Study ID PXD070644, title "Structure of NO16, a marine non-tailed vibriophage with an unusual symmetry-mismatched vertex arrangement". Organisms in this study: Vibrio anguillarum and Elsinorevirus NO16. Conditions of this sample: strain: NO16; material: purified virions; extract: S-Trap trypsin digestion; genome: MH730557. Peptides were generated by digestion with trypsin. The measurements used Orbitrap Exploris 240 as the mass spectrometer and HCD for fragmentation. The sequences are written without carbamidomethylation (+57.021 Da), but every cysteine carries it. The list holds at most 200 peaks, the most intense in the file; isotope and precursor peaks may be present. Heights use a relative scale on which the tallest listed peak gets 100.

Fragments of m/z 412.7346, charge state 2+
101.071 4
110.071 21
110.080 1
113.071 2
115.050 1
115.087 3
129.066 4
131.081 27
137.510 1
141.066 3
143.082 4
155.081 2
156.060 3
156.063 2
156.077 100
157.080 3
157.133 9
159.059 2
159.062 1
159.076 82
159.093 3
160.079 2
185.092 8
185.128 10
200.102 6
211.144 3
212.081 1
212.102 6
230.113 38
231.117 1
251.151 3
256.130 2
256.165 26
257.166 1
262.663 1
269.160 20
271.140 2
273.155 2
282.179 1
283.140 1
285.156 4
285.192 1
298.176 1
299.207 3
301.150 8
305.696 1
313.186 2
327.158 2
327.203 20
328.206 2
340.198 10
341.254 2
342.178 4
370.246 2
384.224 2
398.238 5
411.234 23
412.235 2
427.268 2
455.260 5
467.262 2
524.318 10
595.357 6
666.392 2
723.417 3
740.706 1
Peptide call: TGAAIAAIH
P(correct): 0.99
Modifications: none
Chemical formula: C36H61N11O11
Theoretical neutral mass: 823.4552 Da
Error: -0.7 ppm
Share of listed intensity explained: 82%
Bond coverage: 7 of 8
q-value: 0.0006
Organism: Vibrio anguillarum
Precursor neutral mass: 823.455 Da
Termini: one end was not made by the enzyme
Residues the ladder does not order: I5-A6
Explained peaks: y1 = 156.08; y2 = 269.16; y3 = 340.20; y5 = 524.32; y5++ = 262.66; y6 = 595.36; y7 = 666.39; y8 = 723.42; b2 = 159.08; b3 = 230.11; b4 = 301.15; y2-H2O = 251.15; b2-H2O = 141.07; b3-H2O = 212.10; b4-H2O = 283.14; b6-H2O = 467.26; a2 = 131.08; a4 = 273.16; internal-GA-CO = 101.07; internal-AA-CO = 115.09; internal-GA = 129.07; internal-AA = 143.08; internal-AI-CO = 157.13; internal-AI = 185.13; internal-GAA = 200.10; internal-AAI = 256.17; internal-GAAI = 313.19; internal-AAIA = 327.20; imm(H) = 110.07; y1 iso1 = 157.08; b2 iso1 = 160.08; b3 iso1 = 231.12; internal-AAI iso1 = 257.17; internal-AAIA iso1 = 328.21